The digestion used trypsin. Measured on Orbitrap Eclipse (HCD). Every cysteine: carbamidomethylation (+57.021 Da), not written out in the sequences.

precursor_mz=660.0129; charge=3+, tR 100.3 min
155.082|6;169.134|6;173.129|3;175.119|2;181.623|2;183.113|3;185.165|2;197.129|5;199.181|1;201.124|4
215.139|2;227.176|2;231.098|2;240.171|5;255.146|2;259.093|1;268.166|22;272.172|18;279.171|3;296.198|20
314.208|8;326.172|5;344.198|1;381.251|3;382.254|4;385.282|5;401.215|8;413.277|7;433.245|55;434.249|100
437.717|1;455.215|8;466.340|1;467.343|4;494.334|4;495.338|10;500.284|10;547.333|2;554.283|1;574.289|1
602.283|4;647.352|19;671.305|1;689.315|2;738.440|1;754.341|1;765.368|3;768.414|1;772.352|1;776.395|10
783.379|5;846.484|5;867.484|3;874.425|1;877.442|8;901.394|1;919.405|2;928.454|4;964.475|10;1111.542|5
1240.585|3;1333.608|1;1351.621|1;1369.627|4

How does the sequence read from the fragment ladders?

The precursor is at m/z 660.0129, its charge is 3+, and its neutral mass is 1977.017 Da.

With water plus a proton (19.018) as the starting point, the y ladder from the C-terminus reads:
y1 175.119: +156.101 = R
y2 272.172: +97.053 = P
y3 401.215: +129.043 = E
y4 500.284: +99.069 = V
y5 647.352: +147.068 = F
y6 776.395: +129.043 = E
y7 877.442: +101.047 = T
y8 964.475: +87.033 = S
y9 1111.542: +147.067 = F
y10 1240.585: +129.043 = E
y11 1369.627: +129.042 = E
Remainder from the last y ion to MH+: 608.40 = an open gap

b series, reading in from the N-terminus, initial value a proton (1.007):
b2 201.124: +200.117 = perhaps L/I + S, or T + V (order unknown)
b3 314.208: +113.084 = L/I
b4 413.277: +99.069 = V
b? 738.440: +325.163 = an open gap
b? 867.484: +129.044 = E

Given the precursor mass, the b ion at 413.277 and the y ion at 1369.627 break bonds that are 196.13 apart: perhaps P + V (order unknown)

These steps get as far as <gap 200.117>LV<gap 196.13>EEFSTEFVEPR, leaving the gaps open. Each L may be isoleucine.

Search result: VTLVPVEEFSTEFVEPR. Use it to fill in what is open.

200.117: VT, 200.116 by calculation
196.13: PV, 196.121 by calculation
Its calculated mass is 1977.010 Da, and the precursor gives 1977.017.

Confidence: confident
Matched peaks: 175.119 [y(1)]; 272.172 [y(2)]; 401.215 [y(3)]; 500.284 [y(4)]; 647.352 [y(5)]; 776.395 [y(6)]; 877.442 [y(7)]; 964.475 [y(8)]; 1111.542 [y(9)]; 1240.585 [y(10)]; 1369.627 [y(11)]; 783.379 [y(13)^2]; 201.124 [b(2)]; 314.208 [b(3)]; 413.277 [b(4)]; 738.440 [b(7)]; 867.484 [b(8)]; 255.146 [y(2)-NH3]; 1351.621 [y(11)-H2O]; 183.113 [b(2)-H2O]; 296.198 [b(3)-H2O]; 173.129 [a(2)]; 385.282 [a(4)]; 326.172 [internal PVE]; 455.215 [internal PVEE]; 602.283 [internal PVEEF]; 689.315 [internal PVEEFS]